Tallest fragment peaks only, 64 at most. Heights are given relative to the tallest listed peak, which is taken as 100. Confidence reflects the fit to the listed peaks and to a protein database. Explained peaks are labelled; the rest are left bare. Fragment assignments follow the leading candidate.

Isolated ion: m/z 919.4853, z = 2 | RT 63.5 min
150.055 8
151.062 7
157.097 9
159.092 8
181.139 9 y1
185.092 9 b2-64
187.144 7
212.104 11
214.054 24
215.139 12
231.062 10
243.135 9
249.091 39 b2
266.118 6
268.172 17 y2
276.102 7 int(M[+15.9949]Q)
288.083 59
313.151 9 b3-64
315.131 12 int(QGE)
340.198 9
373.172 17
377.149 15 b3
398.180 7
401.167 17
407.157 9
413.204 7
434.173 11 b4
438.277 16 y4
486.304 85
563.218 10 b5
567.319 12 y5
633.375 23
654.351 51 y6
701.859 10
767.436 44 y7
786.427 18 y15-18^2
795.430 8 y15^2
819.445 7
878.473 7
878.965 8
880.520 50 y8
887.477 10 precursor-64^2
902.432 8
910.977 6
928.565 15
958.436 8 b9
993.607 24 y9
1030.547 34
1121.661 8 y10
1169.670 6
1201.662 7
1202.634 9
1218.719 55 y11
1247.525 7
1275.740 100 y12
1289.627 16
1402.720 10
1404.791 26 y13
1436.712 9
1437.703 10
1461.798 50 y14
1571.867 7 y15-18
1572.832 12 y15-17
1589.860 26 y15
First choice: TM[+15.9949]QGEGPQLLLSEAVSR[+6.0201] (prob. 90%)
Modifications: oxidation on M2 and a heavy SILAC label on R17; Molecular formula: C70[13C]6H130N22O28S; Calculated monoisotopic mass: 1836.9347 Da; Mass error: +11.6 ppm; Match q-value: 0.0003; Source protein: Large proline-rich protein BAG6 (BAG6, P46379); Residues: 1053-1069; Species: Homo sapiens; Precursor neutral mass: 1836.956 Da; Order taken from the database: T1-M2, A14-V15

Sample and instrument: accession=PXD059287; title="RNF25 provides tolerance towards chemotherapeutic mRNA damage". Species of origin: Homo sapiens. Experimental condition: strain: HAP1; material: cells; dose: 5 µM; time: 4 hours; extract: diGly (ubiquitin remnant) peptide enrichment. The proteins had been digested by trypsin. Fragment spectra were generated by HCD and measured on Q Exactive Plus.